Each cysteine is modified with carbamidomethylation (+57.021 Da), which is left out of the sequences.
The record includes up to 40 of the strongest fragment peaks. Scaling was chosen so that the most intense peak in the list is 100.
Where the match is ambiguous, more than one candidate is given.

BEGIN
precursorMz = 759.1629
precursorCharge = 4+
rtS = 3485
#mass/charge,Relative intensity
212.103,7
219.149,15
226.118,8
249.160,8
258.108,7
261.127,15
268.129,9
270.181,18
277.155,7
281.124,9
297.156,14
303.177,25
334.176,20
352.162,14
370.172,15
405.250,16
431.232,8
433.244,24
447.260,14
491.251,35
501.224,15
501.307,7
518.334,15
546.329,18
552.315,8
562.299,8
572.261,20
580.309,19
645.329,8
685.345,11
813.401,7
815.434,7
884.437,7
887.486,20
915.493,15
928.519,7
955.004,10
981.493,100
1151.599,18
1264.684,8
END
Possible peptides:
1. VGLYIPGGSAPLPSTVLM[Oxidation]LGIPAQIAGCHK - 90%
Modified residues: oxidation on M18
Molecular formula: C137H225N35O38S2
Theoretical neutral mass: 3032.6191 Da
Mass error: +1.1 ppm
Backbone bonds with an ion: 13 of 29
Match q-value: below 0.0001
Protein match: Histidinol dehydrogenase (hisD, B6EJ88)
Protein positions: 124-153
Protein's organism: Aliivibrio salmonicida
Identified fragments: internal PGG (212.103) | internal LY-CO (249.160) | internal LM[Oxidation] (261.127) | b3 (270.181) | internal LY (277.155) | internal PAQ (297.156) | internal GLY (334.176) | internal PGGSA (370.172) | a4 (405.250) | internal YIPG (431.232) | b4 (433.244) | internal GLYI (447.260) | y9²⁺ (491.251) | y4 (501.224) | a5 (518.334) | b5 (546.329) | y5 (572.261) | internal PSTVLM[Oxidation] (645.329) | y6 (685.345) | y7 (813.401) | y8 (884.437) | b10 (915.493) | y18²⁺ (955.004) | y9 (981.493) | y11 (1151.599) | y12 (1264.684)

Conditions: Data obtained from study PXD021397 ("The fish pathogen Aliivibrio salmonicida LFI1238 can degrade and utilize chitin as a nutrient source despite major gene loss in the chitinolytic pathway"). Source organism: Aliivibrio salmonicida LFI1238. Experimental condition: strain: LFI1238; medium: minimal medium with 1% beta-chitin as sole carbon source; time: mid-exponential phase. Protease: trypsin. These are HCD spectra acquired on Q Exactive.